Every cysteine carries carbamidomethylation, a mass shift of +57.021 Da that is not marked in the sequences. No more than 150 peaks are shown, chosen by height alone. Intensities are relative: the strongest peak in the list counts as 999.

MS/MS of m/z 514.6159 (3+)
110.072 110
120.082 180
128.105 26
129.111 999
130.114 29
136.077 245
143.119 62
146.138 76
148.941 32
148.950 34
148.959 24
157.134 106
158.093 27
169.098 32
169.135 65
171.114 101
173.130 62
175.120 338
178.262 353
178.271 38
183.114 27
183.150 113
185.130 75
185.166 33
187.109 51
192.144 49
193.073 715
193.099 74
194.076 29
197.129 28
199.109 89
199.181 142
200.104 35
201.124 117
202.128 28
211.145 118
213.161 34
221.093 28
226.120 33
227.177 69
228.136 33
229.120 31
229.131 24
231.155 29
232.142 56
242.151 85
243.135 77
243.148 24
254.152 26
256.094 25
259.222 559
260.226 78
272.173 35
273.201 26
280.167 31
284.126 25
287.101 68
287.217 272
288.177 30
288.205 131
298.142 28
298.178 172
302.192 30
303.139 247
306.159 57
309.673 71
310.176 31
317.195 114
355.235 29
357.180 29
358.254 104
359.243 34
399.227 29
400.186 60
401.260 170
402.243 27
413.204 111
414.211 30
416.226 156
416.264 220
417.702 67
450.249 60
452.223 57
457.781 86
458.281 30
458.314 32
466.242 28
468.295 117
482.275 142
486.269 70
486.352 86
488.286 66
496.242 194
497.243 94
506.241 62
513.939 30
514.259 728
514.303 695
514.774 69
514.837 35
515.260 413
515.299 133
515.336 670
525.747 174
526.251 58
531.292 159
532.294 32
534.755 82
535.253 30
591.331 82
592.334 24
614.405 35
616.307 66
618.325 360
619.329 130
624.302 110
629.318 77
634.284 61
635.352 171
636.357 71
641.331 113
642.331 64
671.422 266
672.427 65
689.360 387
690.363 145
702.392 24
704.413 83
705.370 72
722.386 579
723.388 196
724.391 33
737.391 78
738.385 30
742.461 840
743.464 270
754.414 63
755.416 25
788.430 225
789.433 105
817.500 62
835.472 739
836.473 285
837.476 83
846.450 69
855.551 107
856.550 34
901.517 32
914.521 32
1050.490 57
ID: DGNLQLLVASDVAAR (very high)
Theoretical neutral mass: 1540.8209 Da | Mass error: +3.2 ppm | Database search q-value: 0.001 | Source protein: DEAD-box ATP-dependent RNA helicase RhpA (rhlE1, Q2K7Z1) | Residues: 316-330 | Species: Rhizobium etli | Order not shown by the fragments: D1-N3, Q5-L6
Assignments: 175.120 [y1], 317.195 [y3], 416.264 [y4], 531.292 [y5], 618.325 [y6], 689.360 [y7], 788.430 [y8], 901.517 [y9], 287.101 [b3], 400.186 [b4], 641.331 [b6], 754.414 [b7], 158.093 [y1-17], 229.131 [y2-17], 624.302 [b6-17], 737.391 [b7-17], 835.472 [b8-18], 242.151 [internal VAA], 355.235 [internal LQL], 357.180 [internal DVAA], 532.294 [y5 M+1], 619.329 [y6 M+1], 642.331 [b6 M+1], 690.363 [y7 M+1], 755.416 [b7 M+1], 789.433 [y8 M+1], 836.473 [b8-18 M+1], 837.476 [b8-18 M+2]

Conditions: Sample origin: Rhizobium etli CFN 42. Recorded for this sample: strain: CFN42; material: bacteroids from root nodules; setting: symbiosis with Phaseolus vulgaris; time: 18 days post-inoculation. Protease for the digest: trypsin. Instrument: LTQ; fragmentation: HCD.